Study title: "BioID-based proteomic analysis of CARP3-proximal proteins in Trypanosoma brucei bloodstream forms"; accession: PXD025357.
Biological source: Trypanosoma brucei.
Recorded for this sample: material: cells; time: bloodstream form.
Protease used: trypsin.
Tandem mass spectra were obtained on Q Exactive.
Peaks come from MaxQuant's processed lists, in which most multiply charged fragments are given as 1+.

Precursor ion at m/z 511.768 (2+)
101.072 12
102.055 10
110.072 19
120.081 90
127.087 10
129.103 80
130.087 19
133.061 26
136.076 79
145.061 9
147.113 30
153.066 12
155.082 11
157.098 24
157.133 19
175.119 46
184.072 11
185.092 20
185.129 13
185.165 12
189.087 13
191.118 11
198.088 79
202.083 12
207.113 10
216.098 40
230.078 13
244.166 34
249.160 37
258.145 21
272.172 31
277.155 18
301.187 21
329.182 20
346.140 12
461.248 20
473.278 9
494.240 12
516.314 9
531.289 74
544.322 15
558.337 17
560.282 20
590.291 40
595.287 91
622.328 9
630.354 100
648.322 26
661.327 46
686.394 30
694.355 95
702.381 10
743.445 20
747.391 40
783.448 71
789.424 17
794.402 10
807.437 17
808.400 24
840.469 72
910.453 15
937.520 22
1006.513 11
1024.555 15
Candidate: GSALVTM(ox)ATR
Match confidence: high, 99%
Theoretical neutral mass: 1021.5226 Da | Matched intensity: 34% | Backbone bonds with an ion: 6 of 9 | Protein's organism: Trypanosoma brucei | Observed mass: 1021.521 Da | Order taken from the database: G1-S2, M7-T9
Peaks accounted for: b2 = 145.061, y1 = 175.119, b3-H2O = 198.088, b3 = 216.098, a4 = 301.187, b4 = 329.182, y4 = 494.240, y5-CH4SO = 531.289, y5 = 595.287, y6-CH4SO = 630.354, y6 = 694.355, y7-CH4SO = 743.445, y7-H2O = 789.424, y7 = 807.437